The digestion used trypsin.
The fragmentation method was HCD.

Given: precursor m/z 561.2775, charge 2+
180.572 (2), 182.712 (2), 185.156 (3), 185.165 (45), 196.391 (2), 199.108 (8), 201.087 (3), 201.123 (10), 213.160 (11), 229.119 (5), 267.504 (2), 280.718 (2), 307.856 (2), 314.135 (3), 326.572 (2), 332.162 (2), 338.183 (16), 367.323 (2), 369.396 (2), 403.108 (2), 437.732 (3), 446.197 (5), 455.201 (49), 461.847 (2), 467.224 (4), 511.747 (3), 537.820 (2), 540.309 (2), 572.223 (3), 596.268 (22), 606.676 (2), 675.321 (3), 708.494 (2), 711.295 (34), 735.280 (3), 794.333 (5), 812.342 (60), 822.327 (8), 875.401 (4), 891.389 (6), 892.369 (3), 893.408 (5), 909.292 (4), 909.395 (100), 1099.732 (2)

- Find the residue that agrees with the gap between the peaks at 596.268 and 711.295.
  Observed difference: 115.027. Matching residue: aspartate (D). Residue mass: 115.027.

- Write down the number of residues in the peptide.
  9 amino acid residues.

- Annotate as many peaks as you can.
  338.18 is y2 | 467.22 is y3 | 596.27 is y4 | 711.30 is y5 | 812.34 is y6 | 909.40 is y7 | 455.20 is y7++ | 511.75 is y8++ | 213.16 is b2 | 794.33 is y6-H2O | 891.39 is y7-H2O | 892.37 is y7-NH3 | 446.20 is y7-H2O++ | 185.17 is a2 | 199.11 is int PT | 314.14 is int PTD | 572.22 is int PTDEE | 735.28 is int PTDEEY

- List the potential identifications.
  VIPTDEEYR [firm]

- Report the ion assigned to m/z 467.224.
  It is y3 at m/z 467.224: the last 3 residues (EYR), charge 1+.